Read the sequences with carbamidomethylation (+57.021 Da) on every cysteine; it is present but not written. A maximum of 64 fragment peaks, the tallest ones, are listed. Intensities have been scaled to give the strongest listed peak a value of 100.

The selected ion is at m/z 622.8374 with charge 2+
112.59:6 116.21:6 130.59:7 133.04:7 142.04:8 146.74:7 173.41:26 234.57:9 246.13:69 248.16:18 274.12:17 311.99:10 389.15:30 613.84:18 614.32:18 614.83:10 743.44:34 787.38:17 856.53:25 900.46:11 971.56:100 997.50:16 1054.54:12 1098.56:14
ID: CLDIERPITK (high, 99%)
Modifications: only the fixed ones
Molecular formula: C53H93N15O17S
Calculated monoisotopic mass: 1243.6595 Da
Precursor error: +0.6 ppm
Matched intensity: 77%
Backbone bonds with an ion: 6 of 9
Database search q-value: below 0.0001
Source protein: Phage tail sheath protein (FEAC_28460, A0A0D8FR14)
Location: 368-377
Species: Ferrimicrobium acidiphilum
Specificity: one end was not made by the enzyme
Stretches of unproven order: C1-L2, E5-R6, P7-I8
Matched peaks: a1 at 133.04 | a2 at 246.13 | y2 at 248.16 | b2 at 274.12 | b3 at 389.15 | precursor-H2O^2 at 613.84 | precursor-NH3^2 at 614.32 | y6 at 743.44 | b6 at 787.38 | y7 at 856.53 | y8 at 971.56 | b8 at 997.50 | b9 at 1098.56

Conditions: Species of origin: Ferrimicrobium acidiphilum DSM 19497. Sample conditions: strain: DSM 19497; material: cells. The enzyme used for digestion was trypsin. Setup: Orbitrap Fusion, HCD.